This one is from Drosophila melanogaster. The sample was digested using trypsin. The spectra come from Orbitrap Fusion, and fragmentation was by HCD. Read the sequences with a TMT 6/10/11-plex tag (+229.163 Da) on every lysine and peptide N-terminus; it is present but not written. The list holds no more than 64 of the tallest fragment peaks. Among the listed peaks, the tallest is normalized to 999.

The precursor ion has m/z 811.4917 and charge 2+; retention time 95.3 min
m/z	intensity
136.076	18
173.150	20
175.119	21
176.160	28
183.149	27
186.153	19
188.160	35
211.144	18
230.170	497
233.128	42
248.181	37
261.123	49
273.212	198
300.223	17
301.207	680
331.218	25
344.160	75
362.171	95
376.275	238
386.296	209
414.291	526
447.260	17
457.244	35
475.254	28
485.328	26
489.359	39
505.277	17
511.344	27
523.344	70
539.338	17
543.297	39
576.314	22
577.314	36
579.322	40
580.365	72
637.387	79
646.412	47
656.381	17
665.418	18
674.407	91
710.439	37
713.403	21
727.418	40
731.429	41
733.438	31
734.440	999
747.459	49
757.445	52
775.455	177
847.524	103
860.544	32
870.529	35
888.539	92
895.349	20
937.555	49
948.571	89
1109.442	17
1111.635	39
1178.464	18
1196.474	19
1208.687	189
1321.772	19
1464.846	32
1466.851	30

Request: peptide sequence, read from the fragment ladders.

For precursor m/z 811.4917 and charge 2+: neutral mass 1620.969 Da.

With water plus a proton (19.018) as the starting point, the y ladder from the C-terminus reads:
y1 376.275: +357.257 = K(+229.16)
y2 523.344: +147.069 = F
y3 580.365: +57.021 = G
y4 637.387: +57.022 = G
y5 734.440: +97.053 = P
y6 847.524: +113.084 = L/I
y7 948.571: +101.047 = T
y8 1111.635: +163.064 = Y
y9 1208.687: +97.052 = P
y10 1321.772: +113.085 = L/I
MH+ - last y ion: 300.20 = A with the terminal +229.16

b ladder (N-terminus first), start = proton (1.007):
b1 301.207: +300.200 = A with the terminal +229.16
b2 414.291: +113.084 = L/I
b3 511.344: +97.053 = P
b4 674.407: +163.063 = Y
b5 775.455: +101.048 = T
b6 888.539: +113.084 = L/I

Match: ALPYTLPGGFK, calculated mass 1620.965 Da. The ladders do not distinguish L from I.

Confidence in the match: secure, 99%
Fragment ions: 376.28 [y1+], 523.34 [y2+], 580.37 [y3+], 637.39 [y4+], 734.44 [y5+], 847.52 [y6+], 948.57 [y7+], 1111.64 [y8+], 1208.69 [y9+], 1321.77 [y10+], 301.21 [b1+], 414.29 [b2+], 511.34 [b3+], 674.41 [b4+], 775.46 [b5+], 888.54 [b6+], 757.45 [b5-H2O+], 870.53 [b6-H2O+], 273.21 [a1+], 386.30 [a2+], 646.41 [a4+], 747.46 [a5+], 860.54 [a6+], 183.15 [internal LP-CO], 211.14 [internal LP], 233.13 [internal PY-CO], 261.12 [internal PY], 344.16 [internal PYT-H2O], 362.17 [internal PYT], 475.25 [internal LPYT], 136.08 [immonium Y], 230.17 [tag ion]